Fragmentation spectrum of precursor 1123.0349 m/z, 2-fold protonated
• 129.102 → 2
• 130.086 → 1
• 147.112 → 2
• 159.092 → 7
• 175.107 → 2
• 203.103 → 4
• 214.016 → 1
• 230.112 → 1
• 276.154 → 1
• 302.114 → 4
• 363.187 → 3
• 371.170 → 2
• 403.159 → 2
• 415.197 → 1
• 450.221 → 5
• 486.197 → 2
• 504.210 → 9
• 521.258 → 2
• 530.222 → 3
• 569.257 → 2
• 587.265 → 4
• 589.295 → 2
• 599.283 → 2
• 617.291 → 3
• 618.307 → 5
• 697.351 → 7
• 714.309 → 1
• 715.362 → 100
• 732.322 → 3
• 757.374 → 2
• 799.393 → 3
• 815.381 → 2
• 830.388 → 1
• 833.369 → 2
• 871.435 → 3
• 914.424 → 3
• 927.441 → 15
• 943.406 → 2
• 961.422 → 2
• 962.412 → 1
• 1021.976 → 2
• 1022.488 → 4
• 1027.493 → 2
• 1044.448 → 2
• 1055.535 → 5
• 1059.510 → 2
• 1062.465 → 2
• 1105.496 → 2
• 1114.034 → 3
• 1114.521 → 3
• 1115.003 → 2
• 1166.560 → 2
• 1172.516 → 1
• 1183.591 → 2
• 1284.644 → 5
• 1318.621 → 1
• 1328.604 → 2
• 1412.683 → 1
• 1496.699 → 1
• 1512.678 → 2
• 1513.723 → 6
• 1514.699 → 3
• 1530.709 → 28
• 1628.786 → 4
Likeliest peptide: TTWDIDTQTQKPDPPASSEK (0.99)
Modified residues: none | Elemental formula: C96H149N25O37 | Calculated mass: 2244.0546 Da | Precursor mass error: +0.3 ppm | Backbone bonds with an ion: 17 of 19 | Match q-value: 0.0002 | Source protein: Phostensin (Ppp1r18, Q8BQ30) | Organism: Mus musculus
Peak labels:
- 129.102: y(1)-H2O
- 130.086: y(1)-NH3
- 147.112: y(1)
- 159.092: Imm-W
- 175.107: a(2)
- 203.103: b(2)
- 230.112: int(TQ)
- 276.154: y(2)
- 302.114: int(WD)
- 363.187: y(3)
- 371.170: b(3)-H2O
- 403.159: int(TWD)
- 415.197: int(WDI)
- 450.221: y(4)
- 486.197: b(4)-H2O
- 504.210: b(4)
- 521.258: y(5)
- 530.222: int(WDID)
- 569.257: int(PPASSE)
- 589.295: a(5)
- 599.283: b(5)-H2O
- 617.291: b(5)
- 618.307: y(6)
- 697.351: y(7)-H2O
- 714.309: b(6)-H2O
- 715.362: y(7)
- 732.322: b(6)
- 757.374: y(14)^2
- 830.388: y(8)
- 833.369: b(7)
- 871.435: y(16)^2
- 927.441: y(9)
- 943.406: b(8)-H2O
- 961.422: b(8)
- 1021.976: y(18)^2
- 1044.448: b(9)-H2O
- 1055.535: y(10)
- 1062.465: b(9)
- 1114.034: precursor-H2O^2
- 1114.521: precursor-NH3^2
- 1166.560: y(11)-NH3
- 1172.516: b(10)-H2O
- 1183.591: y(11)
- 1284.644: y(12)
- 1318.621: b(11)
- 1412.683: y(13)
- 1496.699: y(14)-NH3
- 1512.678: b(13)-H2O
- 1513.723: y(14)
- 1530.709: b(13)
- 1628.786: y(15)

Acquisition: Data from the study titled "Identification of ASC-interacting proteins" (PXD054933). Sample: Mus musculus. The sample: material: bone marrow-derived macrophages; genotype: wild type; treatment: LPS plus ATP; dose: LPS 500 ng/mL, ATP 5 mM; extract: anti-ASC immunoprecipitation. Protein cleavage by trypsin. MS2 spectra: HCD, acquired on Q Exactive HF.